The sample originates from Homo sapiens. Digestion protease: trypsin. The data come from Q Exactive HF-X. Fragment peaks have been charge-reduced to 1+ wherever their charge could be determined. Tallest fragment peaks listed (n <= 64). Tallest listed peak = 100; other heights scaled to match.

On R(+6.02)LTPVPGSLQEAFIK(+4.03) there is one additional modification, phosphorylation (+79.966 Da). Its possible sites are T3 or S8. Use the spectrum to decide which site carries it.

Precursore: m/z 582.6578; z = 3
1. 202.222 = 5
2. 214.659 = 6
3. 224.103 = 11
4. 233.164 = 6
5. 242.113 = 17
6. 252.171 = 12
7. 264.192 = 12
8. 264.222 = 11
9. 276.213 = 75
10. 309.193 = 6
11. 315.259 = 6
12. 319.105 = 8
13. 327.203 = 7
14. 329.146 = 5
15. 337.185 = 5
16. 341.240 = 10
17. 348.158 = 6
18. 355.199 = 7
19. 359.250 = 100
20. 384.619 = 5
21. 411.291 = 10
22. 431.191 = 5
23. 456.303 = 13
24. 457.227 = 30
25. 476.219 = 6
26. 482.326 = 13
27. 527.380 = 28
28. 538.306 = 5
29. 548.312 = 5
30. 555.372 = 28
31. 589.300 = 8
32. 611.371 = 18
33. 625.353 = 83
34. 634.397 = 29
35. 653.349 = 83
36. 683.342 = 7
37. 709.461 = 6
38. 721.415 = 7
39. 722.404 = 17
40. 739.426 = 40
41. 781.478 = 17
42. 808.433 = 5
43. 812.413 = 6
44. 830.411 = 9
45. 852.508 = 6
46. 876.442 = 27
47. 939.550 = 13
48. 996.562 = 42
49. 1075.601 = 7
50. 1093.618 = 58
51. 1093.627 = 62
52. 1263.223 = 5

A fit to b5 at 653.349, y9 at 996.562 and y10 at 1093.618 is obtained with T3 and not with S8. Position of the modification: T3. Written out: R(+6.02)LT(+79.97)PVPGSLQEAFIK(+4.03).

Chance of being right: 99%
Fragment ions: b3-H3PO4 at 359.250, b5 at 653.349, a5 at 625.353, b2 at 276.213, y10 at 1093.618, y9 at 996.562, y6 at 739.426, b3 at 457.227, b5-H3PO4 at 555.372, b8-H2O at 876.442, y5 at 611.371, internal PGS at 242.113, y6-NH3 at 722.404, y4 at 482.326, y8 at 939.550, b4-H3PO4 at 456.303, internal PGS-H2O at 224.103, y2 at 264.222, y3 at 411.291, y6-H2O at 721.415, y10-H2O at 1075.601, internal PGSL at 355.199, internal EAF at 348.158, y7 at 852.508, y10-H2O 2+ at 538.306, internal QEA at 329.146